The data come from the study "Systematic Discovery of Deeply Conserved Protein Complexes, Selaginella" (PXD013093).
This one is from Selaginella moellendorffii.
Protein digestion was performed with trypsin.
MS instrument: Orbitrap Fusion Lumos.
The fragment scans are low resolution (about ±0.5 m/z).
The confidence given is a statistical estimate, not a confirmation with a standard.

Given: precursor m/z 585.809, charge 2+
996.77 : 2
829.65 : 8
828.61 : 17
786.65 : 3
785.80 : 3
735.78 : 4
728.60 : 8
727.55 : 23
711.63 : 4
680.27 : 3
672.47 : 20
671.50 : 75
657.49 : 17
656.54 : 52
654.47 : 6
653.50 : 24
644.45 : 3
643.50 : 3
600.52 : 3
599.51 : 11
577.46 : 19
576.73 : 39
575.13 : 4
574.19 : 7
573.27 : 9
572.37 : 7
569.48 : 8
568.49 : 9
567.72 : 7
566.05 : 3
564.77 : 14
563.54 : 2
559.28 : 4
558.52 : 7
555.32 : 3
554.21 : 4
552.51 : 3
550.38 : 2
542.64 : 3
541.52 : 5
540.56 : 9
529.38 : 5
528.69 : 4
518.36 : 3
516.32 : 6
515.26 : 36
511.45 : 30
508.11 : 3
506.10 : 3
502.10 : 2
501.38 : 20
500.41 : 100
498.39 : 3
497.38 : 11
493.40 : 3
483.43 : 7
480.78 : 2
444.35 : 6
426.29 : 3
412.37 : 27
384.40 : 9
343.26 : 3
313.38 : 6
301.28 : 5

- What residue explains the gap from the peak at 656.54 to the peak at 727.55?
  The spacing comes out at 71.01. That corresponds to alanine (A), residue mass 71.04.

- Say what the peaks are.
  - y4+, 500.41
- y5+, 599.51
- y6+, 656.54
- y7+, 727.55
- y8+, 828.61
- y11++, 550.38
- b4+, 343.26
- b5+, 444.35
- b7+, 572.37
- b8+, 671.50
- b11+, 996.77
- y4-NH3+, 483.43
- b5-H2O+, 426.29
- b6-H2O+, 497.38
- b8-H2O+, 653.50
- a8+, 643.50
- b6+ or y10++, 515.26
- parent-H2O++, 576.73
- b6-H2O+ isotope, 498.39
- y4+ isotope, 501.38
- y5+ isotope, 600.52
- b8-H2O+ isotope, 654.47
- y6+ isotope, 657.49
- b8+ isotope, 672.47
- y7+ isotope, 728.60
- y8+ isotope, 829.65

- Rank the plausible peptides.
  AAAETAGVPIDR
Estimated confidence: 0.99

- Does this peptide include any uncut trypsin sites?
  Missed cleavages: none.

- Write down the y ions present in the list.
  y4, y5, y6, y7, y8 and y11.

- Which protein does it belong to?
  Uncharacterized protein (SELMODRAFT_127539, D8SXV2), residues 162 to 173; it is shared, with other genes numbering 1.

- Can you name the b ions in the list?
  b4, b5, b7, b8 and b11.